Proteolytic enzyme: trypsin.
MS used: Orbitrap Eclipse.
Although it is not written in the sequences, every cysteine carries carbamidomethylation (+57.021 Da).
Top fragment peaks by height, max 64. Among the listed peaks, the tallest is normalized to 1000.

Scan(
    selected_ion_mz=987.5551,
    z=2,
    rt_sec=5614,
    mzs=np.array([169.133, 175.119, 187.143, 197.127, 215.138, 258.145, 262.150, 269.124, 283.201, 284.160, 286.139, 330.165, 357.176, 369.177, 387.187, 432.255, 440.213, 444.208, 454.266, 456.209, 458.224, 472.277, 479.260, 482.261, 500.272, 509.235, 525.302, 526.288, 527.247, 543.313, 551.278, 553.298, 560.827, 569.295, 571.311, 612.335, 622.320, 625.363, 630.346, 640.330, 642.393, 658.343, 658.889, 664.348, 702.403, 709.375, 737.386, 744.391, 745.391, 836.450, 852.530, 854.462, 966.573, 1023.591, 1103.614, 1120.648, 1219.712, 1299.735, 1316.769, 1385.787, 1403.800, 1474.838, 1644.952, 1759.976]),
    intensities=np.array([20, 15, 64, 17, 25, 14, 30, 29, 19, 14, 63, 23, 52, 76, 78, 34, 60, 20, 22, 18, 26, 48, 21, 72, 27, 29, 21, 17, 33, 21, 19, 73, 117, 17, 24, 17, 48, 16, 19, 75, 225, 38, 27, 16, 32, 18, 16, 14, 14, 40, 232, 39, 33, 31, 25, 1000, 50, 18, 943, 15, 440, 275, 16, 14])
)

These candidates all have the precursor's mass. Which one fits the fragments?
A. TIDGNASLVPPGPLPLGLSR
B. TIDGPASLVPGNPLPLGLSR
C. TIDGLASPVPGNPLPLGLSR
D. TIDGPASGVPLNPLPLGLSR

C = TIDGLASPVPGNPLPLGLSR. Counting the matched b and y ions gives 10 for A, 16 for B, 24 for C and 11 for D.

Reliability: 0.99
Fragment matches:
y1+	175.12
a2+	187.14
b2-H2O+	197.13
b2+	215.14
internal GLS	258.15
y2+	262.15
internal PGN	269.12
internal SPV	284.16
internal IDG	286.14
b3+	330.17
internal DGLA	357.18
b4-H2O+	369.18
b4+	387.19
y4+	432.26
a5+	472.28
internal PGNPL	479.26
b5-H2O+	482.26
b5+	500.27
a6+	543.31
b6-H2O+	553.30
y11++	560.83
b6+	571.31
y6-NH3+	625.36
a7+	630.35
b7-H2O+	640.33
y6+	642.39
b7+	658.34
y13++	658.89
y14++	702.40
b8-H2O+	737.39
b9-H2O+	836.45
y8+	852.53
b9+	854.46
y9+	966.57
y10+	1023.59
y11-NH3+	1103.61
y11+	1120.65
y12+	1219.71
y13-NH3+	1299.74
y13+	1316.77
y14-H2O+	1385.79
y14+	1403.80
y15+	1474.84
y17+	1644.95
y18+	1759.98